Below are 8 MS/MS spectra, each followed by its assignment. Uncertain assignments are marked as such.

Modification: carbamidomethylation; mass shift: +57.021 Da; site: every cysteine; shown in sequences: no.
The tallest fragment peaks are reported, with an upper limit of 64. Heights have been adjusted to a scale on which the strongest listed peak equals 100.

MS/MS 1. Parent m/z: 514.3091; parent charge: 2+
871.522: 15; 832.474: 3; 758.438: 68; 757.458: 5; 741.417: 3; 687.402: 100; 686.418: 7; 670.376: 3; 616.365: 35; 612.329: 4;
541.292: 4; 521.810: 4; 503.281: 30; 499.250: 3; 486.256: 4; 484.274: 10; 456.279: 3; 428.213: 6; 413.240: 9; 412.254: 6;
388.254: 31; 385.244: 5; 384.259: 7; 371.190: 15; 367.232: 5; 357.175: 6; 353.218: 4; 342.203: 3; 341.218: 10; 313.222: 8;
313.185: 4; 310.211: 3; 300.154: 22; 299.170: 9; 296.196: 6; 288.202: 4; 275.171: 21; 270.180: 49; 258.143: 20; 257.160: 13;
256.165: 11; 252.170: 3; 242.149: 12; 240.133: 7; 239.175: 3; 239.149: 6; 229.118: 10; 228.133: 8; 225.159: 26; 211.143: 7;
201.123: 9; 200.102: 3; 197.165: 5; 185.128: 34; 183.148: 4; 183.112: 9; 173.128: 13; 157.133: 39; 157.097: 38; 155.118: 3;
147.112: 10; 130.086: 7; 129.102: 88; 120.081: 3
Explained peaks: {"147.112": "y1", "275.171": "y2", "388.254": "y3", "503.281": "y4", "616.365": "y5", "687.402": "y6", "758.438": "y7", "871.522": "y8", "157.097": "b2", "270.180": "b3", "341.218": "b4", "412.254": "b5", "130.086": "y1-NH3", "257.160": "y2-H2O", "258.143": "y2-NH3", "486.256": "y4-NH3", "670.376": "y6-NH3", "741.417": "y7-NH3", "252.170": "b3-H2O", "129.102": "a2", "313.222": "a4", "384.259": "a5", "157.133": "internal-LA-CO", "185.128": "internal-LA", "201.123": "internal-IN(deam)-CO", "229.118": "internal-IN(deam)", "242.149": "internal-LQ", "256.165": "internal-LAA", "300.154": "internal-AIN(deam)", "342.203": "internal-IN(deam)L", "357.175": "internal-N(deam)LQ", "371.190": "internal-AAIN(deam)", "413.240": "internal-AIN(deam)L"}
Candidates, best first: {"GVLAAIN(deam)LQK": 0.99}

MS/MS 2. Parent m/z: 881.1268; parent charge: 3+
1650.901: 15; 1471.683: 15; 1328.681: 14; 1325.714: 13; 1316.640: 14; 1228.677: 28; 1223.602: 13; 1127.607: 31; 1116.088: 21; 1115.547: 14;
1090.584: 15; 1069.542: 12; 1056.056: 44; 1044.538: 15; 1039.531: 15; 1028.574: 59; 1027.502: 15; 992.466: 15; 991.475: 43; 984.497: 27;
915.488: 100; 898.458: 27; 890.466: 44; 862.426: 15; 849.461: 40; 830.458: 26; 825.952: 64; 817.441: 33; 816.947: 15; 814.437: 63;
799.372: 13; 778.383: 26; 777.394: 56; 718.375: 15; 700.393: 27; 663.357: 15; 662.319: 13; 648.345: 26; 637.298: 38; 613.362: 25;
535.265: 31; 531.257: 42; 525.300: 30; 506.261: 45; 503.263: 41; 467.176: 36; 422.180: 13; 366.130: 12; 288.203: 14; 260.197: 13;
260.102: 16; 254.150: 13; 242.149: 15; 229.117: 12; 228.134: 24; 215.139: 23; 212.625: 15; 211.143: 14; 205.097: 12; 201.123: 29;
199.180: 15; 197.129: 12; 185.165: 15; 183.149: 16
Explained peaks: {"288.203": "y2", "613.362": "y5", "700.393": "y6", "814.437": "y7", "915.488": "y8", "1028.574": "y9", "1228.677": "y11", "1650.901": "y15", "825.952": "y15²⁺", "366.130": "b3", "467.176": "b4", "991.475": "b9", "898.458": "y8-NH3", "816.947": "y15-H2O²⁺", "817.441": "y15-NH3²⁺", "525.300": "internal-PITNV"}
Candidates, best first: {"SN(deam)YTPITNVPPEVTVLTNSPVELR": 0.90}

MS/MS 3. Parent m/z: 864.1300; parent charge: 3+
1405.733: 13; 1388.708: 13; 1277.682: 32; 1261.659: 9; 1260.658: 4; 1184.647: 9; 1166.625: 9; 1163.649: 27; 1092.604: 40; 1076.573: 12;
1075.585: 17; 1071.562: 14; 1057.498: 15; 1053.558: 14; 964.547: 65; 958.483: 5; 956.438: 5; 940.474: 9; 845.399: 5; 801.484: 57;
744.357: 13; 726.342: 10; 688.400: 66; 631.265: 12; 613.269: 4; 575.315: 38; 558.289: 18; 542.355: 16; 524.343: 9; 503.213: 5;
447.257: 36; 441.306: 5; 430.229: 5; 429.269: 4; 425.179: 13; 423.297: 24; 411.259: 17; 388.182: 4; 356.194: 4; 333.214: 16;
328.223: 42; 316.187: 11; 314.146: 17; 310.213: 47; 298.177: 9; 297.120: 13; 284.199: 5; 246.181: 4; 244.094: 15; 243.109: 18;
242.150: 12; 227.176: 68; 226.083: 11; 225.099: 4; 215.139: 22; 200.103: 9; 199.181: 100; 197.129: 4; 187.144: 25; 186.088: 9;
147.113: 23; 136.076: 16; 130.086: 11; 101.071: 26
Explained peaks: {"147.113": "y1", "246.181": "y2", "333.214": "y3", "447.257": "y4", "575.315": "y5", "688.400": "y6", "801.484": "y7", "964.547": "y8", "1092.604": "y9", "1163.649": "y10", "1277.682": "y11", "1405.733": "y12", "227.176": "b2", "328.223": "b3", "441.306": "b4", "542.355": "b5", "1071.562": "b10", "1184.647": "b11", "130.086": "y1-NH3", "316.187": "y3-NH3", "430.229": "y4-NH3", "558.289": "y5-NH3", "1075.585": "y9-NH3", "1260.658": "y11-NH3", "1388.708": "y12-NH3", "310.213": "b3-H2O", "423.297": "b4-H2O", "524.343": "b5-H2O", "1053.558": "b10-H2O", "199.181": "a2", "186.088": "internal-NA", "187.144": "internal-IT-CO", "197.129": "internal-IT-H2O", "200.103": "internal-AQ", "215.139": "internal-IT", "242.150": "internal-QI", "243.109": "internal-QN", "244.094": "internal-QD", "314.146": "internal-QNA", "356.194": "internal-IQN", "388.182": "internal-TGTQ", "429.269": "internal-ITIT", "101.071": "imm Q", "136.076": "imm Y", "1261.659": "y11-NH3 isotope"}
Candidates, best first: {"IITITGTQDQIQNAQYLLQNSVK isolated at M+1": 0.85}

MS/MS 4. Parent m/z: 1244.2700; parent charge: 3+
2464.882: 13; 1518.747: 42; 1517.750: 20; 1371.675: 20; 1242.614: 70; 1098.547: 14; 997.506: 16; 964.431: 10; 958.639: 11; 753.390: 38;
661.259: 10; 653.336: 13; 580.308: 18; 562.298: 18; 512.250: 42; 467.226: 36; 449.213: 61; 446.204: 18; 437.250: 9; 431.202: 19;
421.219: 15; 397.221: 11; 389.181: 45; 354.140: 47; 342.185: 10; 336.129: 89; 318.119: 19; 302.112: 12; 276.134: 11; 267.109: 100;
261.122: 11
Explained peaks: {"437.250": "y3", "753.390": "y6", "997.506": "y8", "1098.547": "y9", "1242.614": "y11", "1517.750": "y13", "267.109": "b2", "354.140": "b3", "467.226": "b4", "580.308": "b5", "336.129": "b3-H2O", "449.213": "b4-H2O", "562.298": "b5-H2O", "261.122": "internal-PY", "276.134": "internal-FQ", "302.112": "internal-WD", "342.185": "internal-MPL", "389.181": "internal-PYQ", "397.221": "internal-PLW", "446.204": "internal-PYQG", "512.250": "internal-PLWD", "1518.747": "y13 isotope"}
Candidates, best first: {"EHSLIKPYQGVGSSSMPLWDFQGSTMLTSQYVR isolated at M+1": 0.60, "EHSLIKPYQGVGSSSMPLWDFQ(deam)GSTMLTSQYVR": 0.20, "EHSLIKPYQ(deam)GVGSSSMPLWDFQGSTMLTSQYVR": 0.05}

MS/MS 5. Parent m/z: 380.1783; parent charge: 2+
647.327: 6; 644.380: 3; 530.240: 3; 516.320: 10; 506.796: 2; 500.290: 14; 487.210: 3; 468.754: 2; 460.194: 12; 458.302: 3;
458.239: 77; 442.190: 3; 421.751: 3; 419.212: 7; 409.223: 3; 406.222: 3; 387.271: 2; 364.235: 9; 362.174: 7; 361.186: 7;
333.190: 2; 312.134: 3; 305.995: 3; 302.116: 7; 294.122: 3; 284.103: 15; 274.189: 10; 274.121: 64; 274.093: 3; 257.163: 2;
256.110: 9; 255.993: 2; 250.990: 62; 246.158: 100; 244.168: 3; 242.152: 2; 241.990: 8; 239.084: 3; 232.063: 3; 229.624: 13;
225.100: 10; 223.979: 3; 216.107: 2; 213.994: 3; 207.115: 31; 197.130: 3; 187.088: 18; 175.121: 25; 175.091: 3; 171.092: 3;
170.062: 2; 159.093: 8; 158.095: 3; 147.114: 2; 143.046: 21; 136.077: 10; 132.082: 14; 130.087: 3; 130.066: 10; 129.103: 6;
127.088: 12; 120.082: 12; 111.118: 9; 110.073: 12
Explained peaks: {"175.121": "y1", "246.158": "y2", "361.186": "y3", "458.239": "y4", "229.624": "y4²⁺", "302.116": "b2", "158.095": "y1-NH3", "284.103": "b2-H2O", "274.121": "a2", "159.093": "imm W"}
Candidates, best first: {"DWPDAR": 0.80}

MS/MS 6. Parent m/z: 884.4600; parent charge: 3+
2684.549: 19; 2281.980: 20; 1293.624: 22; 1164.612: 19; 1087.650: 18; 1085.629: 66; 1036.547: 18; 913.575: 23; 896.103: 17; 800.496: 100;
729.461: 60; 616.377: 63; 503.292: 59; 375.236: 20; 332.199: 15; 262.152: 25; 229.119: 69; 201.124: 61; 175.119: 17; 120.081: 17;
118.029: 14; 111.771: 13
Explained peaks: {"175.119": "y1", "262.152": "y2", "375.236": "y3", "503.292": "y4", "616.377": "y5", "729.461": "y6", "800.496": "y7", "913.575": "y8", "1085.629": "y10", "229.119": "b2", "1036.547": "b9", "1164.612": "b10", "1293.624": "b11", "201.124": "a2"}
Candidates, best first: {"DIIPHPSYLQEGSQ(deam)GDIALLQLSR": 0.70, "DIIPHPSYLQEGSQGDIALLQLSR isolated at M+1": 0.20, "DIIPHPSYLQ(deam)EGSQGDIALLQLSR": 0.10}

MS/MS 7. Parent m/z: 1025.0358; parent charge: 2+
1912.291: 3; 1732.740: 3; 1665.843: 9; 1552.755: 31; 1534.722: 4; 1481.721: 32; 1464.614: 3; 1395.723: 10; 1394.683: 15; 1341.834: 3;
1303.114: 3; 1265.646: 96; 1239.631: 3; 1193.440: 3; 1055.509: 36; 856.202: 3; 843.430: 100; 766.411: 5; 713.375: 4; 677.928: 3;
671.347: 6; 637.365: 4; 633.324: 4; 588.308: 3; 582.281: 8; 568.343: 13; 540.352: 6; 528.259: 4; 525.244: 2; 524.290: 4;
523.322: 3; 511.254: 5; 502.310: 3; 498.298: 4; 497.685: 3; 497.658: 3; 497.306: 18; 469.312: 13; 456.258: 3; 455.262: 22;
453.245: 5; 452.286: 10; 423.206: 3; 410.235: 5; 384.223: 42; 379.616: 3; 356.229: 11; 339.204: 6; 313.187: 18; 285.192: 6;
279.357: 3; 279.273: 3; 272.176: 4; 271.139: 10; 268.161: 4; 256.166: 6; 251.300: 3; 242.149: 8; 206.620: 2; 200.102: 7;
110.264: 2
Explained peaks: {"588.308": "y6", "843.430": "y9", "1055.509": "y11", "528.259": "y11²⁺", "1265.646": "y13", "633.324": "y13²⁺", "1394.683": "y14", "1481.721": "y15", "1552.755": "y16", "1665.843": "y17", "242.149": "b3", "313.187": "b4", "384.223": "b5", "497.306": "b6", "568.343": "b7", "671.347": "y7-H2O", "637.365": "b8-H2O", "766.411": "b9-H2O", "285.192": "a4", "356.229": "a5", "469.312": "a6", "540.352": "a7", "200.102": "internal-GAA", "256.166": "internal-AAL"}
Candidates, best first: {"ALGAALASEPLPDPGTGTASPR": 0.99}

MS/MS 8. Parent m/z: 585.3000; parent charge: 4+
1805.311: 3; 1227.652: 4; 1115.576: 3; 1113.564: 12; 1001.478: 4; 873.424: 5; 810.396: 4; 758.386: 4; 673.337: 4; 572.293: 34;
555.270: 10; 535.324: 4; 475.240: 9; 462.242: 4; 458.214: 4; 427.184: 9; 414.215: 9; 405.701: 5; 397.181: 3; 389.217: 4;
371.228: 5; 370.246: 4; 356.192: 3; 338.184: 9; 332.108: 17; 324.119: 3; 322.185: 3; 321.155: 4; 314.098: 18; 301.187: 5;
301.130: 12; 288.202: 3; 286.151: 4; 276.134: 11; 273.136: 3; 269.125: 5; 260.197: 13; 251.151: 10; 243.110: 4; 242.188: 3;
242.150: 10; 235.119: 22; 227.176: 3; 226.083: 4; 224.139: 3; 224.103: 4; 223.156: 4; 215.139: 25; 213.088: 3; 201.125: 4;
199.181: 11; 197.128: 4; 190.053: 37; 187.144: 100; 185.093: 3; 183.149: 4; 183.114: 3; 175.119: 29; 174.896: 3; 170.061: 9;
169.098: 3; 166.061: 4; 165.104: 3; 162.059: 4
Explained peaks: {"175.119": "y1", "338.184": "y2", "475.240": "y3", "572.293": "y4", "758.386": "y5", "1113.564": "y8", "215.139": "b2", "321.155": "y2-NH3", "458.214": "y3-NH3", "555.270": "y4-NH3", "197.128": "b2-H2O", "187.144": "a2", "183.114": "internal-LS-H2O", "185.093": "internal-SP", "199.181": "internal-LI-CO", "201.125": "internal-LS", "223.156": "internal-HL-CO", "227.176": "internal-LI", "235.119": "internal-PH", "242.150": "internal-QL", "243.110": "internal-QN", "251.151": "internal-HL", "273.136": "internal-YH-CO", "301.130": "internal-YH", "356.192": "internal-IQN", "414.215": "internal-LYH"}
Candidates, best first: {"TLSPGN(deam)QLYHLIQNWPHYR": 0.45, "TLSPGNQ(deam)LYHLIQNWPHYR": 0.20, "TLSPGNQLYHLIQNWPHYR isolated at M+1": 0.20}

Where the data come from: The biological source of the sample is Homo sapiens. Proteolysis: trypsin. Peptides were fragmented with HCD.